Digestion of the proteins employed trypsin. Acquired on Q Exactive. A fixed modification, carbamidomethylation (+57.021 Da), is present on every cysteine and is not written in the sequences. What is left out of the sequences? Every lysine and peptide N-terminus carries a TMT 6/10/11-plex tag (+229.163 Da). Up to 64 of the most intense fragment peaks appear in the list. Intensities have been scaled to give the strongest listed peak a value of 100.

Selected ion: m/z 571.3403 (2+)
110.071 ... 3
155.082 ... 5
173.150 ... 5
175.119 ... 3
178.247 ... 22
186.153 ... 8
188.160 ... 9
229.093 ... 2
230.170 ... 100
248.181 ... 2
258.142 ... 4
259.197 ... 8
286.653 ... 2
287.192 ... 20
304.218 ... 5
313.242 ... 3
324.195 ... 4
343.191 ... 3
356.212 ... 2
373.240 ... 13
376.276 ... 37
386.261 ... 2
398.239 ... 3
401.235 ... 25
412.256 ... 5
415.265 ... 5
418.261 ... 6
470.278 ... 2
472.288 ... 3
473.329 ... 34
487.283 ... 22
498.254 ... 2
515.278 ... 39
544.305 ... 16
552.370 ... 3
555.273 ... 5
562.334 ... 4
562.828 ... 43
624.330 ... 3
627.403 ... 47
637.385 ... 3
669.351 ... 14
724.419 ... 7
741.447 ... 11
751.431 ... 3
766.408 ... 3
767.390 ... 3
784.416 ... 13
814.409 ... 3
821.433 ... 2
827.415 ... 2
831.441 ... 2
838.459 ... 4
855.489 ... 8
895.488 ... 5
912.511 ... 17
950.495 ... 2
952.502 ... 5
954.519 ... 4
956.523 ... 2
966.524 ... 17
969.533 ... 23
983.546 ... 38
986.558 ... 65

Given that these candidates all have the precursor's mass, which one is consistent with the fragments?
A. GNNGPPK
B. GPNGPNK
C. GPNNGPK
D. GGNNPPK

A = GNNGPPK.

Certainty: 0.99
Peak annotations: 376.276 y1 | 473.329 y2 | 627.403 y4 | 741.447 y5 | 855.489 y6 | 287.192 b1 | 401.235 b2 | 515.278 b3 | 669.351 b5 | 766.408 b6 | 552.370 y3-H2O | 724.419 y5-NH3 | 838.459 y6-NH3 | 498.254 b3-NH3 | 555.273 b4-NH3 | 259.197 a1 | 373.240 a2 | 487.283 a3 | 562.334 parent-H2O²⁺ | 562.828 parent-NH3²⁺ | 155.082 int(GP) | 229.093 int(NN) | 230.170 cleaved tag